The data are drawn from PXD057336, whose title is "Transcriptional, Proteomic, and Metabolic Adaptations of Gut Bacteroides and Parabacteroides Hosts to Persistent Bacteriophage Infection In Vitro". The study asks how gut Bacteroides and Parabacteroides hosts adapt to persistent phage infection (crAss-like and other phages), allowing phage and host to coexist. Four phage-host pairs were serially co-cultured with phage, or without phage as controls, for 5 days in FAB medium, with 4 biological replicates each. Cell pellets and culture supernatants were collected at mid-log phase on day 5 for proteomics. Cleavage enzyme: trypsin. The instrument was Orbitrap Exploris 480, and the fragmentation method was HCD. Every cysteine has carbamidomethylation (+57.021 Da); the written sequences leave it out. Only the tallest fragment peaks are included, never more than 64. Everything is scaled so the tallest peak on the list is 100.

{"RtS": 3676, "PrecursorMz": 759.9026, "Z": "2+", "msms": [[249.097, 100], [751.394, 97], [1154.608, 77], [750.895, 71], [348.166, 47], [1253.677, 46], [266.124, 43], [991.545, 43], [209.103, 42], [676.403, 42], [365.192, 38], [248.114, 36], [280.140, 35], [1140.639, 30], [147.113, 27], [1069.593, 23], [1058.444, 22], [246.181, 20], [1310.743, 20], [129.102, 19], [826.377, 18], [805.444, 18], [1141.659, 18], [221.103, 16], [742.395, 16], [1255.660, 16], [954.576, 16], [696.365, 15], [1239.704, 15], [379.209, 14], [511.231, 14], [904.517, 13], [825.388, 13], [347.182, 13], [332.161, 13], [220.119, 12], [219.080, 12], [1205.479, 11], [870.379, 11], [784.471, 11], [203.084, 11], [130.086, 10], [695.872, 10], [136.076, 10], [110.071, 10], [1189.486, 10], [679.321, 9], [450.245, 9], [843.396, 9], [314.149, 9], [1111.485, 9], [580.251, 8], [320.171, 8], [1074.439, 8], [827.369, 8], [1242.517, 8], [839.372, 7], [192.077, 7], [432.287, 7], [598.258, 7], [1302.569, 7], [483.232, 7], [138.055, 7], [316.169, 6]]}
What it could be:
1. QHVYSVEPFSVVK, 99%
PTMs: none
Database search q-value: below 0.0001
Measured neutral mass: 1517.791 Da
Assignments: 147.113 y1 +K | 246.181 y2 +V | 676.403 y6 | 805.444 y7 +E | 904.517 y8 +V | 991.545 y9 +S | 1154.608 y10 +Y | 1253.677 y11 +V | 695.872 y12^2 +H | 266.124 b2 +QH | 365.192 b3 +V | 843.396 b7 | 129.102 y1-H2O | 130.086 y1-NH3 | 248.114 b2-H2O | 249.097 b2-NH3 | 347.182 b3-H2O | 348.166 b3-NH3 | 511.231 b4-NH3 | 598.258 b5-NH3 | 825.388 b7-H2O | 826.377 b7-NH3 | 750.895 p-H2O^2 | 751.394 p-NH3^2 | 110.071 immonium H | 136.076 immonium Y
Further peaks fit a co-eluting peptide: AM(ox)IMGMSSEAGYEK (2+, m/z 760.82): 219.080 b2 | 332.161 b3 | 870.379 y8 | 1058.444 y10 | 1189.486 y11 | 1302.569 y12